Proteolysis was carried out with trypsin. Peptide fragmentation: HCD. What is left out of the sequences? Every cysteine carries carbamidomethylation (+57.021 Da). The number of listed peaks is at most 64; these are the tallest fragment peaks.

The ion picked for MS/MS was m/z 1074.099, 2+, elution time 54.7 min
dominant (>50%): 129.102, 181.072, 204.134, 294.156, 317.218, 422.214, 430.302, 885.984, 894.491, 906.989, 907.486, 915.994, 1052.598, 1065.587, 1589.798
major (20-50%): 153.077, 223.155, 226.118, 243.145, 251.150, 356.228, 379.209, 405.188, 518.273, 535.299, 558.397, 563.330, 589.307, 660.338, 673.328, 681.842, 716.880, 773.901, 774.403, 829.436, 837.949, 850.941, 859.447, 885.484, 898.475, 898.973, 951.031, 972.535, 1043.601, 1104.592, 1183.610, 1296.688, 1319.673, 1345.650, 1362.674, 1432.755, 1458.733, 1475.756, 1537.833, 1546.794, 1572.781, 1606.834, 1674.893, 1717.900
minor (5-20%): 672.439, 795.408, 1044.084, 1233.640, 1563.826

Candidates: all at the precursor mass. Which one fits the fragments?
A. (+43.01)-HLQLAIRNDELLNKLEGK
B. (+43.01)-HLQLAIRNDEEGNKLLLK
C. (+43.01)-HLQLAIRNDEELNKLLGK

Option C. The b and y ion matches total 9 for A, 9 for B and 21 for C.

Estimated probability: 0.99
Matched peaks: 129.10 -> y1-H2O, 153.08 -> a1, 181.07 -> b1, 204.13 -> y2, 243.15 -> internal-NK, 294.16 -> b2, 317.22 -> y3, 356.23 -> internal-LNK, 405.19 -> b3-NH3, 422.21 -> b3, 430.30 -> y4, 518.27 -> b4-NH3, 535.30 -> b4, 558.40 -> y5, 589.31 -> b5-NH3, 672.44 -> y6, 673.33 -> b11-NH3 2+, 681.84 -> b11 2+, 795.41 -> b13 2+, 850.94 -> b14-NH3 2+, 859.45 -> b14 2+, 906.99 -> b15-H2O 2+, 907.49 -> b15-NH3 2+, 915.99 -> b15 2+, 972.54 -> b16 2+, 1043.60 -> y9, 1065.59 -> p-NH3 2+, 1104.59 -> b9, 1233.64 -> b10, 1345.65 -> b11-NH3, 1362.67 -> b11, 1458.73 -> b12-NH3, 1475.76 -> b12, 1572.78 -> b13-NH3, 1589.80 -> b13, 1717.90 -> b14